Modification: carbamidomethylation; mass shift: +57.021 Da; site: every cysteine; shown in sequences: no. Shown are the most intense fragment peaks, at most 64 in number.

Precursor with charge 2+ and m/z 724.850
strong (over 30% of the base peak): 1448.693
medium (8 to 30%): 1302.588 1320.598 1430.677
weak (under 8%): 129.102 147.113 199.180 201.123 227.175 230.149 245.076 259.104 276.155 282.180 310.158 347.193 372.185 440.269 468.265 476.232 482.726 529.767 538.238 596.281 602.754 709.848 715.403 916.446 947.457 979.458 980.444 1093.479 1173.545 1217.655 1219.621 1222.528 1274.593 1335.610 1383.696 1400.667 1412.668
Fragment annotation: 1448.693 = prec, 1302.588 = b12, 1222.528 = y11, 129.102 = y1-H2O, 199.180 = a2, 1093.479 = y10, 1335.610 = y12, 1274.593 = a12, 147.113 = y1, 227.175 = b2, 1173.545 = b11, 276.155 = y2, 538.238 = y10-H2O^2
Candidate sequences:
- IIEEAPAPNISEK and a calcium ion in place of two protons (+37.947 Da), position not fixed by the fragments: 0.40
- DEIEKMVQEAEK: 0.15

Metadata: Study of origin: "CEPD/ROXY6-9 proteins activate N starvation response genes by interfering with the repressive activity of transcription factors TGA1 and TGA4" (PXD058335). organism=Arabidopsis thaliana. Experimental condition: strain: Col-0; material: root; treatment: biotin 150 µM, 1 h; extract: streptavidin pull-down of biotinylated proteins. Proteins were digested with trypsin. The mass spectrometer used for acquisition was Q Exactive HF. Note that fragments of known charge are reported as if singly charged.